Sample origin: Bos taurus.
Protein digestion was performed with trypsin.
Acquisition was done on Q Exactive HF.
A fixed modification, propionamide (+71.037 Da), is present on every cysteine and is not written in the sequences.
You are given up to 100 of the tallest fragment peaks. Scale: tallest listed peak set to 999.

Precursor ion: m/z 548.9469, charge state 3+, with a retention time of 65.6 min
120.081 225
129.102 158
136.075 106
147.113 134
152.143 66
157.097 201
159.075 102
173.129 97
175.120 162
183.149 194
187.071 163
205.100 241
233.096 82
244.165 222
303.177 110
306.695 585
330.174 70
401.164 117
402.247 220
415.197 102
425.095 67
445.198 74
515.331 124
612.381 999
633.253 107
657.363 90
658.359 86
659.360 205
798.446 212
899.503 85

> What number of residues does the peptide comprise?
15 residues in total.

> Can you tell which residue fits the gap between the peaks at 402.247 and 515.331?
The residue mass of leucine or isoleucine (L/I) is 113.084, which matches the gap of 113.084.

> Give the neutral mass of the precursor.
It comes to 1643.819 Da, via (m/z − 1.00728) × 3.

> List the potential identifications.
TMGIDDLTGEPLVQR 0.99

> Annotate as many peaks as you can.
175.120 (y1); 303.177 (y2); 402.247 (y3); 515.331 (y4); 612.381 (y5); 306.695 (y5++); 798.446 (y7); 899.503 (y8); 233.096 (b2); 633.253 (b6); 205.100 (a2); 159.075 (int TG); 187.071 (int GE); 401.164 (int GIDD)

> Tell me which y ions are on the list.
y1, y2, y3, y4, y5, y7 and y8.